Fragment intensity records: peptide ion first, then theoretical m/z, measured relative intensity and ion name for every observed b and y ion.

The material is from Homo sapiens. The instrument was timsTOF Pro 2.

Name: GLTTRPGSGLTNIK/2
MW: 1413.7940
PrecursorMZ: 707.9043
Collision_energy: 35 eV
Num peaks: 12
529.309 68 b5+
645.393 80 y6+
770.416 31 b8+
789.446 65 y8+
827.437 45 b9+
886.499 57 y9+
940.521 100 b10+
1041.569 67 b11+
1042.600 67 y10+
1143.648 56 y11+
1155.612 61 b12+
1268.696 13 b13+

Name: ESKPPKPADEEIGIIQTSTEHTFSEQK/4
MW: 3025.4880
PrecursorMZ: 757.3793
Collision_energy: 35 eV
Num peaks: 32
404.214 11 y3+
442.230 27 b4+
475.751 46 b9++
491.246 5 y4+
604.793 49 b11++
638.314 21 y5+
647.799 36 y11++
661.335 40 b12++
667.377 19 b6+
689.846 41 b13++
711.828 12 y12++
739.362 47 y6+
746.388 43 b14++
768.370 36 y13++
802.930 39 b15++
824.912 35 y14++
853.423 100 y15++
866.959 44 b16++
876.421 28 y7+
909.965 9 y16++
960.999 11 b18++
974.487 32 y17++
1005.464 12 y8+
1039.008 23 y18++
1096.521 27 y19++
1106.511 17 y9+
1180.566 31 y21++
1193.543 6 y10+
1208.579 24 b11+
1294.591 11 y11+
1321.663 12 b12+
1422.650 15 y12+

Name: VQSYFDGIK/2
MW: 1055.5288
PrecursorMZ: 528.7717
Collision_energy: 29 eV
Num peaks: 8
228.134 26 b2+
315.166 26 b3+
317.218 58 y3+
432.245 26 y4+
579.314 25 y5+
742.377 18 y6+
829.409 100 y7+
957.468 24 y8+

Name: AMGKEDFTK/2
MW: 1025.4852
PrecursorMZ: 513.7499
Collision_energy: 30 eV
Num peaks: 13
248.160 4 y2+
260.106 3 b3+
388.201 1 b4+
395.229 8 y3+
510.256 14 y4+
517.244 7 b5+
632.271 16 b6+
639.298 25 y5+
767.393 13 y6+
779.339 7 b7+
824.415 100 y7+
880.387 6 b8+
955.455 7 y8+

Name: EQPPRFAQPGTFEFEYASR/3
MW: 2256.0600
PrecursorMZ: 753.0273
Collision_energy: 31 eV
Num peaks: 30
258.108 13 b2+
333.188 23 y3+
386.685 17 y6++
413.714 28 b7++
496.251 31 y4+
524.740 27 y8++
554.780 31 b10++
575.264 28 y9++
605.304 37 b11++
608.315 13 b5+
625.294 16 y5+
652.301 100 y11++
716.331 22 y12++
743.360 19 b13++
772.362 21 y6+
816.894 16 b14++
901.405 36 y7+
903.434 18 y15++
951.960 20 y16++
954.479 13 b8+
998.465 13 b17++
1000.487 44 y17++
1048.473 15 y8+
1051.532 20 b9+
1064.516 13 y18++
1108.553 27 b10+
1149.521 9 y9+
1206.543 4 y10+
1303.595 4 y11+
1356.670 17 b12+

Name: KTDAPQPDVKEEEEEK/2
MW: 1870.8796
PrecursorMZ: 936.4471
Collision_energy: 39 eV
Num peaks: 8
405.198 100 y3+
416.214 59 b4+
513.267 29 b5+
534.241 92 y4+
853.405 50 b8+
1231.569 53 y10+
1467.696 46 b13+
1527.717 54 y13+

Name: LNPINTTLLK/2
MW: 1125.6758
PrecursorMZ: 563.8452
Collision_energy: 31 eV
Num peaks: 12
228.134 11 b2+
260.197 10 y2+
325.187 8 b3+
373.281 7 y3+
438.271 2 b4+
474.329 8 y4+
575.376 14 y5+
689.419 54 y6+
802.503 41 y7+
867.493 5 b8+
899.556 100 y8+
1013.599 7 y9+